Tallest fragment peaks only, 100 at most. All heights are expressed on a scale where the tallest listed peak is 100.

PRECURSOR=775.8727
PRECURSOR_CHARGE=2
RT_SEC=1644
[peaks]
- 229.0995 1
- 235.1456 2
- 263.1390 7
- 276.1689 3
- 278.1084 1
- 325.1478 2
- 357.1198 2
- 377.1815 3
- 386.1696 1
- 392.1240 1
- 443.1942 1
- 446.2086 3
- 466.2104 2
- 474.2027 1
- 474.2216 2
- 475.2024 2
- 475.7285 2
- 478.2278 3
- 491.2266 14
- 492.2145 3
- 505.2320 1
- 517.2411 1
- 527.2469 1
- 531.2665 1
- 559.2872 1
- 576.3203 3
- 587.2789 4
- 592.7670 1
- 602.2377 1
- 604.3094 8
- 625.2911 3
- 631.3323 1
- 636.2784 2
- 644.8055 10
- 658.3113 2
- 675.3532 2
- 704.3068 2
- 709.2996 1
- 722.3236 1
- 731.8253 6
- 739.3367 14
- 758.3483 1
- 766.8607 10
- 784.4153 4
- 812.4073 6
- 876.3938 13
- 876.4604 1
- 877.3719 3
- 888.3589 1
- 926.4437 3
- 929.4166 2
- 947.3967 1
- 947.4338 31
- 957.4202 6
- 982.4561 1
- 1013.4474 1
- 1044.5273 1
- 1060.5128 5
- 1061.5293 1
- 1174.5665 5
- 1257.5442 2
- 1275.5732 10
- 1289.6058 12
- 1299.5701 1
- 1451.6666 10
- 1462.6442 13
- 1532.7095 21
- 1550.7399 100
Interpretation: VYNNIAHNFSDTR [99%]
Modifications: none
Mass error: +2.3 ppm
Matched intensity: 71%
Backbone bonds with an ion: 10 of 12
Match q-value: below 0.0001
Precursor neutral mass: 1549.731 Da
Stretches of unproven order: S10-D11, T12-R13
Ion assignments: 276.1689 y2, 478.2278 y4, 625.2911 y5, 739.3367 y6, 876.3938 y7, 947.4338 y8, 474.2216 y8²⁺, 1060.5128 y9, 1174.5665 y10, 644.8055 y11²⁺, 1451.6666 y12, 263.1390 b2, 377.1815 b3, 491.2266 b4, 604.3094 b5, 675.3532 b6, 812.4073 b7, 926.4437 b8, 1275.5732 b11, 929.4166 y8-H2O, 474.2027 b4-NH3, 587.2789 b5-NH3, 658.3113 b6-NH3, 235.1456 a2, 784.4153 a7, 766.8607 parent-H2O²⁺, 1550.7399 parent

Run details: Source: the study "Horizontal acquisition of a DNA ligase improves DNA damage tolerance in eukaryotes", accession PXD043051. Source organism: Adineta vaga. Experimental condition: material: whole animal soluble protein extract. The digest was prepared with trypsin. Measurements were performed with timsTOF Pro as the instrument.